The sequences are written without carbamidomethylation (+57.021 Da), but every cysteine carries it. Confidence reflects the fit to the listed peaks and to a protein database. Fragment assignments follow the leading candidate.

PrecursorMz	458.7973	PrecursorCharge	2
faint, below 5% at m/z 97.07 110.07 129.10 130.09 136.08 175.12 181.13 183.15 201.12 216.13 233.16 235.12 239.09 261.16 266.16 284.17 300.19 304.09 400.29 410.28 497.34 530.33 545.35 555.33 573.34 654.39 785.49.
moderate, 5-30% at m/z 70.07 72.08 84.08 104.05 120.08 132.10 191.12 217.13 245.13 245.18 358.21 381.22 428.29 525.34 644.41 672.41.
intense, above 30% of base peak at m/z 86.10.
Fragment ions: 132.10 is y(1) +L, 245.18 is y(2) +L, 216.13 is b(2) +KS, 428.29 is b(4) +IV, 525.34 is b(5) +P, 672.41 is b(6) +F, 785.49 is b(7) +L, 410.28 is b(4)-H2O, 654.39 is b(6)-H2O, 400.29 is a(4), 497.34 is a(5), 644.41 is a(6), 201.12 is int(SI), 217.13 is int(PF-CO), 233.16 is int(FL-CO), 245.13 is int(PF), 261.16 is int(FL), 300.19 is int(SIV), 358.21 is int(PFL), 70.07 is Imm-P, 72.08 is Imm-V, 84.08 is Imm-K-NH3, 86.10 is Imm-L/I, 120.08 is Imm-F
Potential peptides:
1) KSIVPFLL: 0.99
PTMs: none
Chemical formula: C46H77N9O10
Calculated monoisotopic mass: 915.5793 Da
Matched intensity: 85%
Backbone bonds with an ion: 5 of 7
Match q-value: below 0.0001
Protein: very-long-chain enoyl-CoA reductase (MEDL_17053, A0A8S3R6L9)
Residues: 297-304
Neutral mass: 915.580 Da
Stretches of unproven order: K1-S2, I3-V4

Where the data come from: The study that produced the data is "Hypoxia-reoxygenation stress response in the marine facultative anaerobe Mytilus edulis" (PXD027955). Taxonomy: Mytilus edulis. Conditions of this sample: material: digestive gland mitochondria; extract: phosphoprotein enrichment; treatment: hypoxia-reoxygenation (10 min anoxia, 15 min reoxygenation). Proteins were proteolysed with trypsin. The peptides were measured on Q Exactive.